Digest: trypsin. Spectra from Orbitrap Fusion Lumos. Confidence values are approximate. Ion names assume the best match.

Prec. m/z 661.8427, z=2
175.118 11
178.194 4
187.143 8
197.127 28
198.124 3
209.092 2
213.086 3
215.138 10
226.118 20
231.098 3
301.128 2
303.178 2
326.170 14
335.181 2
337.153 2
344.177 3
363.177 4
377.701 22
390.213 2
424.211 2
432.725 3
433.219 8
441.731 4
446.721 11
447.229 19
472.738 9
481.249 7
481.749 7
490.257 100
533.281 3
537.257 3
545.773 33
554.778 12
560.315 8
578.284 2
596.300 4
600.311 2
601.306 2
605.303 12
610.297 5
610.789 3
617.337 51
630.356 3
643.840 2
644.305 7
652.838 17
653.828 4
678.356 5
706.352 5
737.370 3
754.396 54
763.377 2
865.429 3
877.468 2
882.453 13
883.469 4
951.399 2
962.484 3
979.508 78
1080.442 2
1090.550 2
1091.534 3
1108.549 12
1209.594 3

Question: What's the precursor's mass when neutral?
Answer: Using (m/z − 1.00728) × 2, the mass is 1321.671 Da.

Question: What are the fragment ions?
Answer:
  175.118 y1
  187.143 a2
  197.127 b2-H2O
  198.124 internal PQ-CO
  213.086 internal TE-H2O
  215.138 b2
  226.118 internal PQ
  231.098 internal TE
  303.178 y2
  326.170 b3-H2O
  363.177 internal PQH
  377.701 y7++
  390.213 y3
  432.725 y8-H2O++
  433.219 y8-NH3++
  441.731 y8++
  447.229 y4
  481.249 y9-H2O++
  481.749 y9-NH3++
  490.257 y9++
  533.281 internal PQHGL
  545.773 y10-H2O++
  554.778 y10++
  560.315 y5
  596.300 y11-H2O++
  600.311 y6-NH3
  605.303 y11++
  617.337 y6
  652.838 parent-H2O++
  678.356 a6
  706.352 b6
  737.370 y7-NH3
  754.396 y7
  763.377 b7
  865.429 y8-NH3
  882.453 y8
  962.484 y9-NH3
  979.508 y9
  1108.549 y10
  1209.594 y11

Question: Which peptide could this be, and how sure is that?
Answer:
  LTEPQHGLGSQR, probability 0.99

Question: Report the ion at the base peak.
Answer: The ion y9++ gives the peak at m/z 490.257; it corresponds to the last 9 residues (PQHGLGSQR), charge 2+.